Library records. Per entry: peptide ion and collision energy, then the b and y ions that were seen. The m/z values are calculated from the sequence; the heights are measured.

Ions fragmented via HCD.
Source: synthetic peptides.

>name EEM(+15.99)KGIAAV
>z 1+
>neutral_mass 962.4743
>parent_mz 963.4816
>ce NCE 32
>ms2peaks
259.092 (23.7) = b2
406.128 (54.4) = b3
534.223 (19.7) = b4
558.361 (65.4) = y6
591.244 (87.3) = b5
704.328 (100.0) = b6
705.396 (20.7) = y7
775.365 (53.5) = b7
846.403 (35.8) = b8
$$$$

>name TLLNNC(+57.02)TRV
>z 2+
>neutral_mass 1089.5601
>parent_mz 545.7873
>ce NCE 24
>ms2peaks
118.086 (1.0) = y1
215.139 (72.1) = b2
274.187 (5.6) = y2
325.158 (0.6) = y5++
328.223 (14.3) = b3
375.235 (7.2) = y3
382.179 (2.4) = y6++
438.721 (57.9) = y7++
442.266 (4.5) = b4
487.248 (11.3) = b8++
495.263 (9.4) = y8++
535.266 (10.3) = y4
556.309 (2.7) = b5
649.309 (22.0) = y5
716.340 (1.3) = b6
763.352 (72.1) = y6
817.387 (0.9) = b7
876.436 (100.0) = y7
973.488 (0.8) = b8
989.520 (1.3) = y8
$$$$

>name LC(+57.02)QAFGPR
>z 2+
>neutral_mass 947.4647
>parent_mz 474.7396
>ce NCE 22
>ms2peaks
175.119 (1.0) = y1
238.634 (0.2) = y4++
272.172 (3.3) = y2
274.122 (53.1) = b2
329.193 (21.4) = y3
338.182 (2.2) = y6++
402.181 (9.6) = b3
418.198 (46.8) = y7++
473.218 (9.3) = b4
476.262 (21.5) = y4
547.299 (30.9) = y5
620.286 (4.5) = b5
675.357 (100.0) = y6
677.308 (1.1) = b6
835.388 (15.3) = y7
$$$$

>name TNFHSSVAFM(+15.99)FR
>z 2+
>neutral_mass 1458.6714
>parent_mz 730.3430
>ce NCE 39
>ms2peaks
175.119 (32.2) = y1
216.098 (100.0) = b2
322.187 (16.4) = y2
469.223 (1.9) = y3
500.225 (13.0) = b4
549.263 (4.9) = y9++
587.257 (8.3) = b5
616.291 (4.5) = y4
674.289 (3.5) = b6
687.328 (10.4) = y5
773.358 (2.4) = b7
786.397 (5.0) = y6
844.395 (5.2) = b8
873.429 (11.6) = y7
960.461 (21.5) = y8
991.463 (1.0) = b9
1097.520 (2.8) = y9
$$$$

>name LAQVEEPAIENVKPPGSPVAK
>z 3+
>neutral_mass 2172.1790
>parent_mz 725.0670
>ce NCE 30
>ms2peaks
147.113 (5.3) = y1
159.113 (0.7) = y3++
185.128 (13.5) = b2
218.150 (4.3) = y2
313.187 (30.2) = b3
376.719 (2.8) = y8++
412.255 (4.8) = b4
414.271 (5.3) = y4
501.303 (0.8) = y5
541.298 (2.4) = b5
547.322 (1.4) = y11++
611.843 (4.4) = y12++
655.377 (2.7) = y7
668.385 (2.7) = y13++
670.341 (2.3) = b6
703.904 (2.5) = y14++
752.430 (100.0) = y8
808.438 (7.1) = b15++
816.951 (11.8) = y16++
838.430 (1.0) = b8
880.525 (9.8) = y9
881.473 (31.3) = y17++
931.007 (22.7) = y18++
979.594 (1.7) = y10
995.036 (3.2) = y19++
1093.636 (3.3) = y11
1222.679 (5.3) = y12
1335.763 (1.5) = y13
1503.853 (1.7) = y15
$$$$

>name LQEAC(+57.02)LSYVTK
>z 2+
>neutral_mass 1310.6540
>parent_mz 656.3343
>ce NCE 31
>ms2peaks
147.113 (20.9) = y1
242.150 (82.9) = b2
248.160 (24.1) = y2
347.229 (12.4) = y3
371.193 (18.1) = b3
435.723 (3.6) = y7++
442.230 (2.6) = b4
471.242 (2.1) = y8++
510.292 (14.9) = y4
535.763 (2.9) = y9++
597.324 (26.5) = y5
599.792 (5.8) = y10++
710.408 (20.8) = y6
870.439 (32.1) = y7
941.476 (43.4) = y8
1070.519 (100.0) = y9
1198.577 (3.3) = y10
$$$$

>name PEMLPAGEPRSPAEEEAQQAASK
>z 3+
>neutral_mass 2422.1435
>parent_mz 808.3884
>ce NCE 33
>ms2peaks
147.113 (10.3) = y1
227.103 (100.0) = b2
234.145 (15.3) = y2
305.182 (11.9) = y3
358.143 (75.3) = b3
376.219 (14.6) = y4
471.227 (14.3) = b4
504.278 (6.4) = y5
568.280 (3.3) = b5
703.373 (4.7) = y7
799.892 (16.6) = y15++
825.381 (6.8) = b8
892.924 (6.9) = y17++
928.443 (10.0) = y18++
976.969 (85.2) = y19++
1033.511 (13.0) = y20++
1099.031 (10.3) = y21++
$$$$

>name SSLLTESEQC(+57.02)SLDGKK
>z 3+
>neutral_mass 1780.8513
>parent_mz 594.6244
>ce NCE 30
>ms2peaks
147.113 (23.0) = y1
175.071 (23.2) = b2
288.155 (19.0) = b3
332.229 (14.8) = y3
447.256 (9.2) = y4
560.340 (4.3) = y5
576.272 (34.2) = y10++
640.793 (27.8) = y11++
647.372 (10.1) = y6
691.317 (100.0) = y12++
747.859 (72.9) = y13++
804.401 (40.4) = y14++
807.403 (22.9) = y7
935.461 (11.1) = y8
1064.504 (8.8) = y9
1151.536 (18.0) = y10
1280.579 (6.9) = y11
1381.626 (3.9) = y12
$$$$

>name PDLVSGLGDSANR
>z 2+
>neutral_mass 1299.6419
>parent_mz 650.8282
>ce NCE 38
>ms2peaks
175.119 (26.3) = y1
213.087 (100.0) = b2
326.171 (55.8) = b3
447.231 (37.9) = y4
619.279 (18.9) = y6
732.363 (4.6) = y7
789.385 (19.4) = y8
876.417 (58.3) = y9
975.485 (22.5) = y10
1088.569 (8.5) = y11
1203.596 (10.4) = y12
$$$$

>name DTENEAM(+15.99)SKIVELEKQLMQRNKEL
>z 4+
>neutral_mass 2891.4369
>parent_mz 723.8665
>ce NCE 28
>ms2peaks
132.102 (27.8) = y1
217.082 (43.1) = b2
644.364 (26.3) = y10++
745.073 (20.8) = y18+++
765.427 (20.8) = y12++
768.752 (52.2) = y19+++
811.766 (26.6) = y20+++
829.948 (27.7) = y13++
849.781 (79.0) = y21+++
879.483 (39.6) = y14++
892.795 (100.0) = y22+++
936.025 (15.8) = y15++
$$$$